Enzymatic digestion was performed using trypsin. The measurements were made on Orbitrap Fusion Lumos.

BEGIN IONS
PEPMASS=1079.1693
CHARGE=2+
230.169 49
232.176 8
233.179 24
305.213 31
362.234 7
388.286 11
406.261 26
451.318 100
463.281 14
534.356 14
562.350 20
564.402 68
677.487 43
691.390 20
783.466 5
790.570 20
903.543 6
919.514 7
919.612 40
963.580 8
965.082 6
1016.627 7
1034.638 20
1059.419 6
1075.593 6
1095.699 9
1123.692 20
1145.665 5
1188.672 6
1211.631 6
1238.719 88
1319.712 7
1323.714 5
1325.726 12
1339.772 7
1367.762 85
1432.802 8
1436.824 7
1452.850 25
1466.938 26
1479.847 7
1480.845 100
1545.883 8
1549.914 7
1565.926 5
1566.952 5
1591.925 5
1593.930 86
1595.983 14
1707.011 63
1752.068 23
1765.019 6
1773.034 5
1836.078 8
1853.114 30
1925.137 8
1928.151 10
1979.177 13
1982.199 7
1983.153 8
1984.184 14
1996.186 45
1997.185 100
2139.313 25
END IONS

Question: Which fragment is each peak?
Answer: 451.32 is y1+, 564.40 is y2+, 677.49 is y3+, 790.57 is y4+, 919.61 is y5+, 1034.64 is y6+, 1466.94 is y7+, 1595.98 is y8+, 1752.07 is y10+, 406.26 is b1+, 463.28 is b2+, 562.35 is b3+, 691.39 is b4+, 1123.69 is b5+, 1238.72 is b6+, 1367.76 is b7+, 1480.85 is b8+, 1593.93 is b9+, 1707.01 is b10+, 1016.63 is y6-H2O+, 534.36 is a3+, 1095.70 is a5+, 1339.77 is a7+, 1452.85 is a8+, 1565.93 is a9+, 305.21 is whole tag

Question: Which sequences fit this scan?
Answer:
1) [TMTpro]-TGVEK[TMTpro]DEIILK[TMTpro], probability 99%

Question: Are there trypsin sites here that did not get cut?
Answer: Uncut after K5; total 1.